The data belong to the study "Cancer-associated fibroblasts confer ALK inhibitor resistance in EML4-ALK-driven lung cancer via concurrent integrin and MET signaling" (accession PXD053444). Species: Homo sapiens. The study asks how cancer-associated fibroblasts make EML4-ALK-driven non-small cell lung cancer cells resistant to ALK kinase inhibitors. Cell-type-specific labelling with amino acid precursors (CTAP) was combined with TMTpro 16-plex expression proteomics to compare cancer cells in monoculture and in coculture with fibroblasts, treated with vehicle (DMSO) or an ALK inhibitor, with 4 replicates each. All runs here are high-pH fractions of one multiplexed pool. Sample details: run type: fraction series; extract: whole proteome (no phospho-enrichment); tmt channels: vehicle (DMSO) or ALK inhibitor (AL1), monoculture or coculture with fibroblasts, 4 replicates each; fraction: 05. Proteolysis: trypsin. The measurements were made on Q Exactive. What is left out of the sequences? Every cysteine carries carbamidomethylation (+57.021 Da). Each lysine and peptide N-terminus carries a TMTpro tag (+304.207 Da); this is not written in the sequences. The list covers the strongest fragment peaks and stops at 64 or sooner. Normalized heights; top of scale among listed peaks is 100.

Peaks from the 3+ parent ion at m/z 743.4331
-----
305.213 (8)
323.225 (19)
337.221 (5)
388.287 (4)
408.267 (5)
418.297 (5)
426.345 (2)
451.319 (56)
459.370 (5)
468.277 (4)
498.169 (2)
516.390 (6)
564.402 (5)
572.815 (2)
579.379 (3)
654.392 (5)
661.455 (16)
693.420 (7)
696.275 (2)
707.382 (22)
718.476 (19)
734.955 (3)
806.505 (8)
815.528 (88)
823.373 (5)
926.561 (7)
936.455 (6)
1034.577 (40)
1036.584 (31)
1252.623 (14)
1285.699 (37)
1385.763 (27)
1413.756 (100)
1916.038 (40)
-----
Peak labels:
305.213: tag ion
408.267: y5^2
451.319: y1
468.277: b1
564.402: y2
661.455: y3
707.382: b9^2
718.476: y4
815.528: y5
926.561: y6-NH3
1285.699: b8
1385.763: a9
1413.756: b9
Putative peptide: YGMRFNVIQPGPIK, probability 0.99
Modified residues: only the fixed ones; Theoretical neutral mass: 2227.2797 Da; Precursor error: -1.0 ppm; Bonds covered: 7 of 13; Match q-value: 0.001; Protein: 2,4-dienoyl-CoA reductase [(3E)-enoyl-CoA-producing], mitochondrial (DECR1, Q16698); Location: 231-244; Organism: Homo sapiens; Measured neutral mass: 2227.277 Da; Residues whose order the peaks leave open: G2-I8